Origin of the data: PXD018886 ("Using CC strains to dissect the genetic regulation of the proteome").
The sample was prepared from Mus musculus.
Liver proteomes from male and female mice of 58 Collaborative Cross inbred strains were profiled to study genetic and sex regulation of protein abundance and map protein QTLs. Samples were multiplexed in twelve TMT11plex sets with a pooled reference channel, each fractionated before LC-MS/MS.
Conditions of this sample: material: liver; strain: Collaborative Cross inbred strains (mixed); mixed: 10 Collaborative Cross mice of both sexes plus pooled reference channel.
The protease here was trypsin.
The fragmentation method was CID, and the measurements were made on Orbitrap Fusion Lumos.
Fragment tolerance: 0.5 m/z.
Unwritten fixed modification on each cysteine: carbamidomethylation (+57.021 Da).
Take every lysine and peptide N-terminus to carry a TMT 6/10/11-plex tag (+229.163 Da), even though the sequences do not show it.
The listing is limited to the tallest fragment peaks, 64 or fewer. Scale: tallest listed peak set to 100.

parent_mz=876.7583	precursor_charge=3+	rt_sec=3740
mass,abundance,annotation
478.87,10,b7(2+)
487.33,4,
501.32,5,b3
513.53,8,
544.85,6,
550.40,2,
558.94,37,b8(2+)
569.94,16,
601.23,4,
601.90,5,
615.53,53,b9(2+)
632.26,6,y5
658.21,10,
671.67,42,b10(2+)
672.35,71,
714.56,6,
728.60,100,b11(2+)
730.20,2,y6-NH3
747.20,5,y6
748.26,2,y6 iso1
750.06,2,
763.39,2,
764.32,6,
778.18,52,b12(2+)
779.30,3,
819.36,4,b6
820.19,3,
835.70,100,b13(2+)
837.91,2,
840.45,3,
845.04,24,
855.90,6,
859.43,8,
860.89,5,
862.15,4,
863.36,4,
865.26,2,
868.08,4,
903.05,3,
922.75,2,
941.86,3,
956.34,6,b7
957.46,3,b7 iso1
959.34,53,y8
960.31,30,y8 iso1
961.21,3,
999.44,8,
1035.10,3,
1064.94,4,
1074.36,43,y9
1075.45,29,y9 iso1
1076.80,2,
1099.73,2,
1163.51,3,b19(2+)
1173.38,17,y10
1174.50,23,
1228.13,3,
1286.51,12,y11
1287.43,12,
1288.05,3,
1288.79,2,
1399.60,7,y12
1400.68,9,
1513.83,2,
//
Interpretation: VGDGNFHCILLVDPDDAEEQR (prob. 0.99)
Elemental formula: C109[13C]4H175N30[15N]O39S | Mass error: +1.6 ppm | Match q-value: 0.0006 | Protein's organism: Mus musculus | Precursor neutral mass: 2627.253 Da | Order taken from the database: V1-D3, G4-F6, P14-D15, A17-E19, Q20-R21